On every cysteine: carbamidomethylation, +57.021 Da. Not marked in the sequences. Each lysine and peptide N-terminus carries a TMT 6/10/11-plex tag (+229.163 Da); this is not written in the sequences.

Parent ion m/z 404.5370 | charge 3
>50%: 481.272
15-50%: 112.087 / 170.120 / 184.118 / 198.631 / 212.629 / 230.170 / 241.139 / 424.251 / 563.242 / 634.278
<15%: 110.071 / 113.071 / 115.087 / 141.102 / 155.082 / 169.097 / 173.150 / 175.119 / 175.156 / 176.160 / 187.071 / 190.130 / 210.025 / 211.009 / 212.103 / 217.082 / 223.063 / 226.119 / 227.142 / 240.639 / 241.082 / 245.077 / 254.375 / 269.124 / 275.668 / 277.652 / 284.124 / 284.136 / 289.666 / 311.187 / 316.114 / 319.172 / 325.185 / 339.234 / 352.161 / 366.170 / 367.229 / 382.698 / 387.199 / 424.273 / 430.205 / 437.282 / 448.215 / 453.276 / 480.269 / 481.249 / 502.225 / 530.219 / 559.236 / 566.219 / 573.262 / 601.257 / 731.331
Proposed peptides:
  HGGPQDTDR - 0.80
Fragment assignments: 175.12 [y1], 634.28 [y5], 731.33 [y6], 366.17 [y6^2], 367.23 [b1], 184.12 [b1^2], 424.25 [b2], 212.63 [b2^2], 481.27 [b3], 241.14 [b3^2], 289.67 [b4^2], 339.23 [a1], 453.28 [a3], 155.08 [internal-GP], 212.10 [internal-GGP], 217.08 [internal-DT], 226.12 [internal-PQ], 110.07 [Imm-H], 112.09 [Imm-R-17], 230.17 [intact tag]

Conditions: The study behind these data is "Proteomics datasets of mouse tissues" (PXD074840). The analysed material came from Mus musculus. Recorded for this sample: strain: C57BL/6N; sex: male and female mixed in TMT set. Protein digestion was performed with trypsin. Setup: Orbitrap Exploris 240, HCD.